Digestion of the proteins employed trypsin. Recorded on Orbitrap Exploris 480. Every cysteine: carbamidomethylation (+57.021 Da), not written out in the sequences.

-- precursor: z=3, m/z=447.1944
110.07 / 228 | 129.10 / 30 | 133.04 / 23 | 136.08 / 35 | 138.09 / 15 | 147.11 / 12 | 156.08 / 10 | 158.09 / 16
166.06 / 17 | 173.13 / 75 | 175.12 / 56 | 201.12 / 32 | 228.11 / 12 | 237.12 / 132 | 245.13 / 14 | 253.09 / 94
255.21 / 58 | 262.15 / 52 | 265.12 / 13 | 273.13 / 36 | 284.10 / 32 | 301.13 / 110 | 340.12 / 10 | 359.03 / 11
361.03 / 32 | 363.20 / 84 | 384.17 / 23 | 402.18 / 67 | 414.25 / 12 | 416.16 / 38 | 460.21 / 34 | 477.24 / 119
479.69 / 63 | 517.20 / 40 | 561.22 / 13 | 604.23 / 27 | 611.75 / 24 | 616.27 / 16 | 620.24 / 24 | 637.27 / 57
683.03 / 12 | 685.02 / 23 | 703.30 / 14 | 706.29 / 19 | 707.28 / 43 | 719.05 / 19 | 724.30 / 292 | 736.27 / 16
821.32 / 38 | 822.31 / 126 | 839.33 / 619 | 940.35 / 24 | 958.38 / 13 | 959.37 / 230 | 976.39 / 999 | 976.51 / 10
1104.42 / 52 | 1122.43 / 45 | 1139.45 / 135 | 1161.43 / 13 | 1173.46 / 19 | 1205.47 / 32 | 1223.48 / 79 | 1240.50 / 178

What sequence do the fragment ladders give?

The precursor, m/z 447.1944 with charge state 3+, has neutral mass 1338.561 Da.

The y series goes from the C-terminus, and its starting value is water plus a proton (19.018):
y1 175.12: +156.10 = R
y2 262.15: +87.03 = S
y3 363.20: +101.05 = T
y4 477.24: +114.04 = N
y5 637.27: +160.03 = C(+57.02)
y6 724.30: +87.03 = S
y7 839.33: +115.03 = D
y8 976.39: +137.06 = H
y9 1139.45: +163.06 = Y
y10 1240.50: +101.05 = T
MH+ exceeds the last y ion by 99.07, corresponding to V

The b series is read from the N-terminus and starts from a proton (1.007):
b2 201.12: +200.11 = a gap (could be L/I + S, or T + V, in either order)
b 616.27: +415.15 = a stretch that the mass alone does not identify
b 703.30: +87.03 = S

Match = VTYHDSCNTSR, mass (calc.) = 1338.562 Da.

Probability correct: 99%
Peak labels: 110.07 is immonium H; 133.04 is immonium C(cam); 136.08 is immonium Y; 158.09 is y1-NH3; 173.13 is a2; 175.12 is y1; 201.12 is b2; 237.12 is int TY-CO; 245.13 is y2-NH3; 253.09 is int HD; 262.15 is y2; 265.12 is int TY; 273.13 is int YH-CO; 301.13 is int YH; 340.12 is int HDS; 363.20 is y3; 384.17 is int TYH-H2O; 402.18 is int TYH; 416.16 is int YHD; 460.21 is y4-NH3; 477.24 is y4; 479.69 is y8-H2O++; 517.20 is int TYHD; 561.22 is y9-H2O++; 611.75 is y10-H2O++; 616.27 is b5; 620.24 is y5-NH3; 637.27 is y5; 703.30 is b6; 706.29 is y6-H2O; 707.28 is y6-NH3; 724.30 is y6; 821.32 is y7-H2O; 822.31 is y7-NH3; 839.33 is y7; 958.38 is y8-H2O; 959.37 is b8-H2O; 976.39 is y8; 1122.43 is y9-NH3; 1139.45 is y9; 1223.48 is y10-NH3; 1240.50 is y10